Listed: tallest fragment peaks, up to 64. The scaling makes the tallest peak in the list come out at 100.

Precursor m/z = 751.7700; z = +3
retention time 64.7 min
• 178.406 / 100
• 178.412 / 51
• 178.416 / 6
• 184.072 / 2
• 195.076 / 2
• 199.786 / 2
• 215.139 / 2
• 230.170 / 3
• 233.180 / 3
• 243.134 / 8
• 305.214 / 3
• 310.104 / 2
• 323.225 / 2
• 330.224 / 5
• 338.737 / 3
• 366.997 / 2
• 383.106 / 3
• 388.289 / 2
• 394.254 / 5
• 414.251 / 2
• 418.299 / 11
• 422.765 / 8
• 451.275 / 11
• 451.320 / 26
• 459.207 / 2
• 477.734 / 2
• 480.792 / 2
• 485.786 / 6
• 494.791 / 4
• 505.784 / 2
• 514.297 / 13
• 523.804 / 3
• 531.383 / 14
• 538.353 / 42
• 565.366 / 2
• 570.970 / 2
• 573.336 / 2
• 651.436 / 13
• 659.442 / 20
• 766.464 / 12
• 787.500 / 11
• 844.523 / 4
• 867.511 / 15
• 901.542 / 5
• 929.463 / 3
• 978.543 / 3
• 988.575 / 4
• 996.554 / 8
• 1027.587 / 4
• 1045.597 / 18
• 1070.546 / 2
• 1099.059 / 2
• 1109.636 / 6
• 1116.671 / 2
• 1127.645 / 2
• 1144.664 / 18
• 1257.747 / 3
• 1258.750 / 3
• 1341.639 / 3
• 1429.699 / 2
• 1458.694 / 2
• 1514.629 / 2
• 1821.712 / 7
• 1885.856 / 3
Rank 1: [TMTpro]-LLQQGGSGVIETDLSK[TMTpro]
Match confidence: 99%
Mass error: +0.4 ppm
Backbone bonds with an ion: 15 of 15
Peptide ends: one end was not made by the enzyme
Peak labels:
215.139 int. IE-28
243.134 int. IE
305.214 cleaved tag
418.299 b1
451.320 y1
459.207 int. IETD
531.383 b2
538.353 y2
651.436 y3
659.442 b3
766.464 y4
787.500 b4
844.523 b5
867.511 y5
901.542 b6
978.543 y6-18
988.575 b7
996.554 y6
1027.587 b8-18
1045.597 b8
1109.636 y7
1116.671 a9
1127.645 b9-17
1144.664 b9
1257.747 b10
1258.750 b10 M+1

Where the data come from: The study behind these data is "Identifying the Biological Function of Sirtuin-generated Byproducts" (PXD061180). Source organism: Homo sapiens. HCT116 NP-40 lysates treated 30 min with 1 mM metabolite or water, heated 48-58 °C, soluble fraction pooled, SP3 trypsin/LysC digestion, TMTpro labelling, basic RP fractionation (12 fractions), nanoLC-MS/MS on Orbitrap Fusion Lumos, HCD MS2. Experimental condition: strain: HCT116; material: cell lysate; extract: soluble fraction after 48-58 °C heat gradient; multiplexed treatments: water control, O-acetyl-ADP-ribose, ADP-ribose, nicotinamide, NAD, AMP (1 mM each). Enzymatic digestion was performed using trypsin. Instrument: Orbitrap Fusion Lumos (fragmentation by HCD).